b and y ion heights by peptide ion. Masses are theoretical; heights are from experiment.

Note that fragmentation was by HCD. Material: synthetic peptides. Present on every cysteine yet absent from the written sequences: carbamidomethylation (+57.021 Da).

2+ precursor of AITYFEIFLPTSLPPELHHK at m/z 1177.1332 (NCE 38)
147.113	2	y1
185.128	13	b2
284.172	16	y2
286.176	22	b3
421.231	25	y3
449.239	7	b4
534.315	11	y4
596.308	6	b5
663.357	2	y5
725.350	15	b6
760.410	15	y6
838.435	3	b7
857.463	100	y7
970.547	7	y8
1057.579	3	y9
1158.627	2	y10
1255.679	36	y11
1368.763	3	y12
1515.832	3	y13

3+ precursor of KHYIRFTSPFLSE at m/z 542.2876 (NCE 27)
148.060	48	y1
235.092	83	y2
266.161	3	b2
348.177	3	y3
517.283	9	b8++
565.809	9	b9++
639.343	84	b10++
695.885	100	b11++
739.401	36	b12++
1033.558	2	b8
1277.679	3	b10

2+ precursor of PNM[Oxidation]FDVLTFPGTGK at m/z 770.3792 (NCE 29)
147.113	6	y1
204.134	9	y2
212.103	29	b2
305.182	7	y3
359.138	27	b3
362.203	6	y4
459.256	100	y5
460.266	11	y9++
506.207	10	b4
606.325	26	y6
621.234	21	b5
664.831	1	y12++
707.372	32	y7
720.302	8	b6
721.853	4	y13++
820.456	33	y8
833.386	6	b7
919.525	18	y9
934.434	4	b8
1034.552	24	y10
1081.502	4	b9
1181.620	22	y11
1328.656	8	y12
1442.698	3	y13

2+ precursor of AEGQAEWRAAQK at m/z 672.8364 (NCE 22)
147.113	19	y1
201.087	14	b2
275.171	14	y2
386.167	11	b4
417.246	13	y4
457.204	3	b5
535.754	4	b10++
544.286	13	y9++
572.797	100	y10++
586.247	11	b6
599.784	20	b11++
637.318	9	y11++
759.426	19	y6
888.469	20	y7
928.427	11	b8
959.506	26	y8
999.464	10	b9
1070.501	19	b10
1144.586	4	y10
1198.560	24	b11

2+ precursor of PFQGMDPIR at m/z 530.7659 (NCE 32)
175.119	40	y1
245.128	42	b2
373.187	15	b3
385.256	100	y3
500.283	7	y4
631.323	6	y5
688.345	65	y6
816.403	96	y7
963.472	54	y8

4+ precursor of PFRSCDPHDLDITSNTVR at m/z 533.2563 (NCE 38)
175.119	26	y1
245.128	2	b2
274.187	9	y2
333.148	1	b8+++
371.491	7	b9+++
375.235	16	y3
382.163	9	b6++
401.230	3	b3
430.690	1	b7++
447.528	9	b11+++
485.222	11	b12+++
489.278	23	y4
499.219	8	b8++
556.733	38	b9++
567.293	1	y10++
576.310	50	y5
613.275	6	b10++
648.292	1	b5
670.788	48	b11++
677.358	15	y6
727.330	1	b12++
763.319	100	b6
860.372	6	b7
905.469	2	y8